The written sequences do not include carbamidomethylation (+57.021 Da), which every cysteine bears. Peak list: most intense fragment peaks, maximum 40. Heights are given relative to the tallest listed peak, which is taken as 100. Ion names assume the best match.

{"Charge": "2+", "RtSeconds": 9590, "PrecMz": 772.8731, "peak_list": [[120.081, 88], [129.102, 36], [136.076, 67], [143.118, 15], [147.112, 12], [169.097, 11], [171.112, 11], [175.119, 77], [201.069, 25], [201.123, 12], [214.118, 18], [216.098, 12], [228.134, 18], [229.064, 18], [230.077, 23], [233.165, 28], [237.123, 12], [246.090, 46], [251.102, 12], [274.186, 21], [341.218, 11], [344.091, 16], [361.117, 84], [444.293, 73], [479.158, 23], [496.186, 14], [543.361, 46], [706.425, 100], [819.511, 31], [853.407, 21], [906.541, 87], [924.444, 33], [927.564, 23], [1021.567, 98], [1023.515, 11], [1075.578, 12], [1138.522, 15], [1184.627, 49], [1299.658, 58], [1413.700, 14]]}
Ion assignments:
y1 +R	175.119
y2 +V	274.186
y4 +GL	444.293
y5 +V	543.361
y6 +Y	706.425
y7 +L	819.511
y8 +S	906.541
y9 +D	1021.567
y10 +Y	1184.627
y11 +D	1299.658
y12 +N	1413.700
b2 +MN	246.090
b3 +D	361.117
b2-NH3	229.064
b3-NH3	344.091
int. GL-CO	143.118
int. GL	171.112
int. SL	201.123
int. ND	230.077
imm Y	136.076
Best candidate: MNDYDSLYVGLVR (very strong, 99%)
Modified residues: none; Calculated monoisotopic mass: 1543.7341 Da; Error: -1.6 ppm; Bond coverage: 11 of 12; Measured neutral mass: 1543.732 Da

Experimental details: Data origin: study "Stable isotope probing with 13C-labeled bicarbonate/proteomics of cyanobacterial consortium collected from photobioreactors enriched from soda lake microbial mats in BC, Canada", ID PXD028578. The origin of the sample is Phormidium sp. OSCR. Sample conditions: material: cell pellet; treatment: 13C-bicarbonate (2% 13C); setting: stirred photobioreactor, 16:8 h light:dark. The peptides come from proteins digested with trypsin. Fragmentation: HCD; instrument: Q Exactive.